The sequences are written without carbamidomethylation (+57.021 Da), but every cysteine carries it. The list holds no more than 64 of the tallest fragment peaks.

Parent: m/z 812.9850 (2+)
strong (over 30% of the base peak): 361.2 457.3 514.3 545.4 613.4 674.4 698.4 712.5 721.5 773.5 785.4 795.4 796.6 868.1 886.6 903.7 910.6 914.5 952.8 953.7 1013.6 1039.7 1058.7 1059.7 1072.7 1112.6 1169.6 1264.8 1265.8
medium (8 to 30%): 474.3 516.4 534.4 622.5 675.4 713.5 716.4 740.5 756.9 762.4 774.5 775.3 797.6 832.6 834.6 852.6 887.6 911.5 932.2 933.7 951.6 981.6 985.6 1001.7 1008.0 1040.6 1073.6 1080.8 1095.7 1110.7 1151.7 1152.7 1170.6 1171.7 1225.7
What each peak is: 361.2 -> y3, 474.3 -> y4, 545.4 -> y5, 622.5 -> b6-H2O, 674.4 -> y6, 675.4 -> y6 13C, 773.5 -> y7, 774.5 -> y7 13C, 834.6 -> b8-H2O, 852.6 -> b8, 886.6 -> y8, 887.6 -> y8 13C, 933.7 -> b9-H2O, 951.6 -> b9, 985.6 -> y9, 1072.7 -> y10, 1073.6 -> y10 13C, 1080.8 -> b10, 1151.7 -> b11, 1152.7 -> b11 13C, 1171.7 -> y11, 1264.8 -> b12
Match: VLQLVSVLVEALGER (confidence 0.99)
PTMs: none; Molecular formula: C73H129N19O22; Calculated mass: 1623.9560 Da; Mass error: -0.3 ppm; Backbone bonds with an ion: 9 of 14; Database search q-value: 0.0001; From protein: Importin N-terminal domain-containing protein (CHLRE_02g084650v5, A0A2K3E0S6); Measured neutral mass: 1623.955 Da; Residues the ladder does not order: V1-L4, G13-R15

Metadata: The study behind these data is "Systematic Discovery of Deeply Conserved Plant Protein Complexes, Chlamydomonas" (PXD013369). Sample from Chlamydomonas reinhardtii. Enzymatic digestion was performed using trypsin. Spectra were acquired by CID fragmentation. Fragment tolerance: 0.5 m/z.